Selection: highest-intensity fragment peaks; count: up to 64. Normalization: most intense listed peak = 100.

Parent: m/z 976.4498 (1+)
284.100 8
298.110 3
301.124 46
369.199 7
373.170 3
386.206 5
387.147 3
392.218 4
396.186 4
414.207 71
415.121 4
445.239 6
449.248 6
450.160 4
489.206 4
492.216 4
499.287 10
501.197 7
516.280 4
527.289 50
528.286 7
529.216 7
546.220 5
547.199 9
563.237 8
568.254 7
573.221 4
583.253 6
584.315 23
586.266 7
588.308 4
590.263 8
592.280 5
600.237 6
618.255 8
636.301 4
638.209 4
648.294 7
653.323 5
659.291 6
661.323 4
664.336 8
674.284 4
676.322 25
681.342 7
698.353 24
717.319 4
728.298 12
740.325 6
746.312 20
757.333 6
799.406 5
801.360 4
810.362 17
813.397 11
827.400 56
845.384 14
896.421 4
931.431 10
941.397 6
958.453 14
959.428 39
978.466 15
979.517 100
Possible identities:
1. YHILGNEM (0.99)
Mods: none; Chemical formula: C43H65N11O13S; Monoisotopic mass: 975.4484 Da; Bond coverage: 7 of 7; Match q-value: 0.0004; Source protein: Kelch-like protein 24 (KLHL24, Q6TFL4); Residues: 291-298; Protein's organism: Homo sapiens; Measured neutral mass: 975.443 Da; Residues the ladder does not order: none
Peak identities:
301.124  b2
386.206  a3
414.207  b3
450.160  y4
527.289  b4
528.286  b4+i
546.220  y5-NH3
563.237  y5
584.315  b5
659.291  y6-NH3
676.322  y6
698.353  b6
799.406  a7
810.362  b7-NH3
813.397  y7
827.400  b7
959.428  precursor-NH3

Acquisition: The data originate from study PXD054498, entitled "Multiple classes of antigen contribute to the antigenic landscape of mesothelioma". Species of origin: Homo sapiens. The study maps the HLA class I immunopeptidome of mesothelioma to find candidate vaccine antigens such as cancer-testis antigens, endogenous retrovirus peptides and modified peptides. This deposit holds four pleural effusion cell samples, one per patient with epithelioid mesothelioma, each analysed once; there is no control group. The sample: material: pleural effusion cells; clinical group: epithelioid malignant pleural mesothelioma; extract: HLA class I peptides (W6/32 immunoprecipitation). The peptides were not produced by a protease digestion step. MS instrument: Bruker Daltonics timsTOF series.